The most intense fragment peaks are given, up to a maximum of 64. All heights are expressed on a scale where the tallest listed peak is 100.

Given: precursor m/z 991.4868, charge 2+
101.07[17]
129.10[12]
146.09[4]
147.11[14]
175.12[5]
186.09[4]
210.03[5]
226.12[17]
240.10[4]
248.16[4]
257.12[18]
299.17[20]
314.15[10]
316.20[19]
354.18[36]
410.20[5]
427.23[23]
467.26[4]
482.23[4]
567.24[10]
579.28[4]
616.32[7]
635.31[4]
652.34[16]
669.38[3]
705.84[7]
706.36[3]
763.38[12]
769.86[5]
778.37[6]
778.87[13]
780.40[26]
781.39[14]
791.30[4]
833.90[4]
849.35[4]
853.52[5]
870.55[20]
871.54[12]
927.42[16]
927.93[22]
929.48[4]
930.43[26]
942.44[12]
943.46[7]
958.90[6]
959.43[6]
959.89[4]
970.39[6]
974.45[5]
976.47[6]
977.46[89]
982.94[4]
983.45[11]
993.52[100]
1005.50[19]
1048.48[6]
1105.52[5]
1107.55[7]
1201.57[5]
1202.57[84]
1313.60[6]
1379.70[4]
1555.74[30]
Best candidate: IGQQPQQPGAPPQ(deam)QDYTK 50% or IGQQPQQPGAPPQQ(deam)DYTK 50%
The doubt is over which residue is modified.
Assigned peaks under the best match:
101.07[17] "Imm-Q"
129.10[12] "y1-H2O"
146.09[4] "unknown"
147.11[14] "y1"
175.12[5] "unknown"
186.09[4] "int. GQ"
210.03[5] "unknown"
226.12[17] "int. QP"
240.10[4] "unknown"
248.16[4] "y2"
257.12[18] "int. QQ"
299.17[20] "b3"
314.15[10] "int. GQQ"
316.20[19] "unknown"
354.18[36] "int. QQP"
410.20[5] "b4-NH3"
427.23[23] "b4"
467.26[4] "unknown"
482.23[4] "int. QQPQ"
567.24[10] "int. PPQ(deam)QD"
579.28[4] "unknown"
616.32[7] "unknown"
635.31[4] "b6-NH3"
652.34[16] "b6"
669.38[3] "unknown"
705.84[7] "unknown"
706.36[3] "unknown"
763.38[12] "b7-NH3"
769.86[5] "y14-NH3^2"
778.37[6] "y14^2"
778.87[13] "unknown"
780.40[26] "b7"
781.39[14] "unknown"
791.30[4] "unknown"
833.90[4] "unknown"
849.35[4] "unknown"
853.52[5] "unknown"
870.55[20] "unknown"
871.54[12] "unknown"
927.42[16] "unknown"
927.93[22] "unknown"
929.48[4] "unknown"
930.43[26] "unknown"
942.44[12] "unknown"
943.46[7] "unknown"
958.90[6] "unknown"
959.43[6] "unknown"
959.89[4] "unknown"
970.39[6] "unknown"
974.45[5] "unknown"
976.47[6] "unknown"
977.46[89] "y8"
982.94[4] "unknown"
983.45[11] "unknown"
993.52[100] "unknown"
1005.50[19] "unknown"
1048.48[6] "unknown"
1105.52[5] "y10"
1107.55[7] "unknown"
1201.57[5] "unknown"
1202.57[84] "y11"
1313.60[6] "y12-NH3"
1379.70[4] "unknown"
1555.74[30] "y14"

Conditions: Species: Homo sapiens. Protease for the digest: trypsin. MS/MS fragmentation: HCD.